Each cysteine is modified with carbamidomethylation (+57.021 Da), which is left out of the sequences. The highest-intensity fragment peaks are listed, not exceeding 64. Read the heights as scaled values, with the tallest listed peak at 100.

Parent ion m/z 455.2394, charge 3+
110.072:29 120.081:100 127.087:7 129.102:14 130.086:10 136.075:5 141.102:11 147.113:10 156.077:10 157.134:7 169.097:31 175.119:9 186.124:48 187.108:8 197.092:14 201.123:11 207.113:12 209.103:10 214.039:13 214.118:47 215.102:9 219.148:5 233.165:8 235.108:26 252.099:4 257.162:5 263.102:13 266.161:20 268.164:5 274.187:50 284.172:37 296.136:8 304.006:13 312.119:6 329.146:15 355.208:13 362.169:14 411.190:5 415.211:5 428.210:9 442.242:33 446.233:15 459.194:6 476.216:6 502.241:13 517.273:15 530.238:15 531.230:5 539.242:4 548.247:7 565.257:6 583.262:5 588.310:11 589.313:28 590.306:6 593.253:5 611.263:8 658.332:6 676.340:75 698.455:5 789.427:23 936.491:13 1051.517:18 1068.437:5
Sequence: VNVDFLSFSAHK
Probability correct: 99%
Lower-ranked matches: n/a
Mods: none
Monoisotopic mass: 1362.6932 Da
Backbone bonds with an ion: 10 of 11
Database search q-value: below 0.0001
Measured neutral mass: 1362.696 Da
Order taken from the database: V1-N2
Peaks accounted for:
* 110.072 = Imm-H
* 120.081 = Imm-F
* 129.102 = y1-18
* 130.086 = y1-17
* 147.113 = y1
* 186.124 = a2
* 187.108 = VD-28 internal
* 197.092 = b2-17
* 201.123 = LS internal
* 207.113 = SF-28 internal
* 209.103 = AH internal
* 214.118 = b2
* 215.102 = VD internal
* 235.108 = SF internal
* 263.102 = DF internal
* 266.161 = y2-18
* 284.172 = y2
* 296.136 = SAH internal
* 329.146 = NVD internal
* 355.208 = y3
* 362.169 = VDF internal
* 411.190 = b4-17
* 428.210 = b4
* 442.242 = y4
* 476.216 = NVDF internal
* 589.313 = y5
* 658.332 = y6-18
* 676.340 = y6
* 789.427 = y7
* 936.491 = y8
* 1051.517 = y9

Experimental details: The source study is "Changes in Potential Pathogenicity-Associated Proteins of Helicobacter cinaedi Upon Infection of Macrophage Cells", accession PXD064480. Organism of origin: Helicobacter cinaedi CCUG 18818 = ATCC BAA-847. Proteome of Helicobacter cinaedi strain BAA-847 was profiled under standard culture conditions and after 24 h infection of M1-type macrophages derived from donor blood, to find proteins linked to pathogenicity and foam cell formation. Experimental condition: strain: ATCC BAA-847. The protease used was trypsin. Which instrument? Q Exactive HF.